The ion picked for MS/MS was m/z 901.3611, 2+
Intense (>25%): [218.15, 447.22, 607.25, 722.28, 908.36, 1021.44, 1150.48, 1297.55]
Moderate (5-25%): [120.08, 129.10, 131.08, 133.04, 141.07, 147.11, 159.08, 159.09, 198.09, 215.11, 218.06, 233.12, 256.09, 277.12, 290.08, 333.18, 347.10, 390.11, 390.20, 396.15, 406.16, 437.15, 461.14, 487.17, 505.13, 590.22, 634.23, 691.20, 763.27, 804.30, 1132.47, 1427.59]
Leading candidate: GTGC[Carbamidomethyl]EFELWDC[Carbamidomethyl]GGDAK
Certainty: 99%
Modifications: carbamidomethylation on C4 and carbamidomethylation on C11
Chemical formula: C75H108N20O28S2
Calculated monoisotopic mass: 1800.7083 Da
Mass error: -0.4 ppm
Backbone bonds with an ion: 12 of 15
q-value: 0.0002
Measured neutral mass: 1800.708 Da
Fragment matches:
* 120.08 = imm(F)
* 129.10 = y1-H2O
* 131.08 = a2
* 133.04 = imm(C(cam))
* 141.07 = b2-H2O
* 147.11 = y1
* 159.08 = b2
* 159.09 = imm(W)
* 198.09 = b3-H2O
* 218.06 = int. GC[Carbamidomethyl]
* 218.15 = y2
* 277.12 = int. EF
* 290.08 = int. C[Carbamidomethyl]E
* 333.18 = y3
* 347.10 = int. GC[Carbamidomethyl]E
* 390.11 = int. DC[Carbamidomethyl]GG
* 390.20 = y4
* 406.16 = int. EFE
* 437.15 = int. C[Carbamidomethyl]EF
* 447.22 = y5
* 590.22 = y6-NH3
* 607.25 = y6
* 634.23 = b6-H2O
* 722.28 = y7
* 763.27 = b7-H2O
* 908.36 = y8
* 1021.44 = y9
* 1132.47 = y10-H2O
* 1150.48 = y10
* 1297.55 = y11

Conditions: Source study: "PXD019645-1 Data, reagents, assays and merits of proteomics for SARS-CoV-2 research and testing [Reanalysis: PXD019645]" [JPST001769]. Protease used: trypsin. Measured on Orbitrap Fusion Lumos.